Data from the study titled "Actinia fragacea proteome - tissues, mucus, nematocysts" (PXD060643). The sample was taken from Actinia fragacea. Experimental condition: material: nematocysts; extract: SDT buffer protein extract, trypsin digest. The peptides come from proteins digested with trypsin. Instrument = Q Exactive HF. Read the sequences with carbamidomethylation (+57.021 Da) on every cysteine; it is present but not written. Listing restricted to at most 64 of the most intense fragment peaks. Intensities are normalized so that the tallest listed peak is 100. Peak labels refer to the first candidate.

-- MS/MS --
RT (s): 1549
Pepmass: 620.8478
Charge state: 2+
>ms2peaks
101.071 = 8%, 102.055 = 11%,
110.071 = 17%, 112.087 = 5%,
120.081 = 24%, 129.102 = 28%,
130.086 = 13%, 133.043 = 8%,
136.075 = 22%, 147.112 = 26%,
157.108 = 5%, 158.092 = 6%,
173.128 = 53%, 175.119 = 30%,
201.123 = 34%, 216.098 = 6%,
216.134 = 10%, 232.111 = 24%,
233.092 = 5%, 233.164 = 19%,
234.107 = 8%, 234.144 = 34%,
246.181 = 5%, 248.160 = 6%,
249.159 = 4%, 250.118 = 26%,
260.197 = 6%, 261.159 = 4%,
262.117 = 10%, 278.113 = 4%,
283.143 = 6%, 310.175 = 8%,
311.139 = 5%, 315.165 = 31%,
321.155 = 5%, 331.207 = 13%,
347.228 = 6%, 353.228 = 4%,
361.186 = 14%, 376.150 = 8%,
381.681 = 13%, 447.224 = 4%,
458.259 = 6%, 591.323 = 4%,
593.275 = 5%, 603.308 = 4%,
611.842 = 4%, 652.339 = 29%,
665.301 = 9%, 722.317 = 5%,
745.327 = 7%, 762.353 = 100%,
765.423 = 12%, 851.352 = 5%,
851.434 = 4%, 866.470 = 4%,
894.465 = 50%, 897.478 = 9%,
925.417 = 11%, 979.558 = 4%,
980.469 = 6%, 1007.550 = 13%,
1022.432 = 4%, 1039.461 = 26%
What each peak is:
ion	m/z
y_1	147.112
y_2	234.144
y_3	347.228
b_3	353.228
b_6	652.339
b_7	765.423
b_8	894.465
b_9	1007.550
y_1-H2O	129.102
y_1-NH3	130.086
y_2-H2O	216.134
y_4-H2O	458.259
a_8	866.470
a_9	979.558
precursor-H2O++	611.842
immonium E	102.055
immonium R-NH3	112.087
First choice: RPVPSDIEISK
Confidence: secure, 99%
Molecular formula: C54H93N15O18; Precursor mass error: -1.0 ppm; Share of listed intensity explained: 29%; Bonds covered: 6 of 10; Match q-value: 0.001; Source protein: C-1-tetrahydrofolate synthase, cytoplasmic (LOC116289095, A0A6P8HH08); Position in protein: 315-325; Measured neutral mass: 1239.681 Da